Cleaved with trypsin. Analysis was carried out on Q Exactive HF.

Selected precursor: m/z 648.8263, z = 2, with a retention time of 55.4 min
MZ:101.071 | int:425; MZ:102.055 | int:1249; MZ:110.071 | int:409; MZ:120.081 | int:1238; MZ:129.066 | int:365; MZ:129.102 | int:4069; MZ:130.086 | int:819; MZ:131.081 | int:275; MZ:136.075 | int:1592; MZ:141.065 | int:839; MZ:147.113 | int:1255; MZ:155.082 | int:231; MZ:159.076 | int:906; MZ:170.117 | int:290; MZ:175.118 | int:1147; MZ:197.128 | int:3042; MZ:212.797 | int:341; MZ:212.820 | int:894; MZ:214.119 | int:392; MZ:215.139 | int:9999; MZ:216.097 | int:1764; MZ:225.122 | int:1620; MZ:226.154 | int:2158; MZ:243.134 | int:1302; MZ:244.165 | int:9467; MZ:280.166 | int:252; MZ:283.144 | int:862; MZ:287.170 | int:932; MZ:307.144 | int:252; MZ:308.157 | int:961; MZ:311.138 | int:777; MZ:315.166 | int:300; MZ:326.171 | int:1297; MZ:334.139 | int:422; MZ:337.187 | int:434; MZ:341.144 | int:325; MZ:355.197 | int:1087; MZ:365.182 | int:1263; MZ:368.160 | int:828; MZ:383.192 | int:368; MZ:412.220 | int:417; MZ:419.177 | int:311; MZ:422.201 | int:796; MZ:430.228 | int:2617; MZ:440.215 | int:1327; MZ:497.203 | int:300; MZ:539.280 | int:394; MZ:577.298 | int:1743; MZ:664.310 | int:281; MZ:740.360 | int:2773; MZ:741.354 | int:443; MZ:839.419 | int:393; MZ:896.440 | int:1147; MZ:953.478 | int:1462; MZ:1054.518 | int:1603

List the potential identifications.
ELTGGVYFGEPK
Certainty: high, 99%

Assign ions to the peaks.
a1 102.06 | imm F 120.08 | y1-H2O 129.10 | y1-NH3 130.09 | int. TG-CO 131.08 | imm Y 136.08 | int. TG-H2O 141.07 | y1 147.11 | int. TG 159.08 | int. GGV 214.12 | a2 215.14 | int. TGG 216.10 | b2-H2O 225.12 | y2-H2O 226.15 | b2 243.13 | y2 244.17 | int. YF-CO 283.14 | int. YF 311.14 | int. TGGV 315.17 | b3-H2O 326.17 | int. FGE 334.14 | y3-H2O 355.20 | int. YFG 368.16 | b4-H2O 383.19 | y4-H2O 412.22 | y4 430.23 | b5-H2O 440.22 | int. YFGE 497.20 | b6-H2O 539.28 | y5 577.30 | y6 740.36 | y9 953.48 | y10 1054.52

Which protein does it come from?
3-isopropylmalate dehydrogenase (leuB, A0A1I7NSU4, Hyphomicrobium facile), residues 137 to 148; number of other genes with the same peptide: 1.

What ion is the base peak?
For m/z 215.139, the assignment is a2: the first 2 residues (EL), charge 1+, minus CO.

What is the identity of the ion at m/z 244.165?
The peak at m/z 244.165 is the ion y2, which here means the last 2 residues (PK), charge 1+.

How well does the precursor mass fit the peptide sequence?
The calculated m/z is 648.8272, so the error is -1.3 ppm.